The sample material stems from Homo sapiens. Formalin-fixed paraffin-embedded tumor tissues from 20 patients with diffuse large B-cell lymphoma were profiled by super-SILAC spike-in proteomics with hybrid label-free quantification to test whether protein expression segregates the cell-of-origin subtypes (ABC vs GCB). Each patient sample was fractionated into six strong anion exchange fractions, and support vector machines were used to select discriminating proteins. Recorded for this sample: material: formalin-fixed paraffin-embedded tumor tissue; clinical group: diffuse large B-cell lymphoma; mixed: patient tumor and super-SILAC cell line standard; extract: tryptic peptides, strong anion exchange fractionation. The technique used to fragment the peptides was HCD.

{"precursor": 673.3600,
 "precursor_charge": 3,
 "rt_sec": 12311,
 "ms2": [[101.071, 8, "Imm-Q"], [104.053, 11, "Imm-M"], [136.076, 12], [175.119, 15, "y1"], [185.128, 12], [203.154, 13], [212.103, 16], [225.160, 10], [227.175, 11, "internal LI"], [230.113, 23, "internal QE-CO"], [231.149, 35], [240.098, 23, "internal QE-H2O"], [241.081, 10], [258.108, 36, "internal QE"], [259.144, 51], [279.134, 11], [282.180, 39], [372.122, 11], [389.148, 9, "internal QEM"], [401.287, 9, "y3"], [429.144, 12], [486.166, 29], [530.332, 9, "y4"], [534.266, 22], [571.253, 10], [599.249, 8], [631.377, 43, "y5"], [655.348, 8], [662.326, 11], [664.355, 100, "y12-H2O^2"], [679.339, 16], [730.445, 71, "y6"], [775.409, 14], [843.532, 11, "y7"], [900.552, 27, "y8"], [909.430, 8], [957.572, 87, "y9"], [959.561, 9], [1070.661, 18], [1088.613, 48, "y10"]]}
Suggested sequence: N(+0.98)MGKLKQEMGGIVTELIR (prob. 55%) / NMGKLKQ(+0.98)EMGGIVTELIR (prob. 25%) / NMGKLKQEMGGIVTELIR selected as M+1 (prob. 10%)
Neutral mass: 2017.058 Da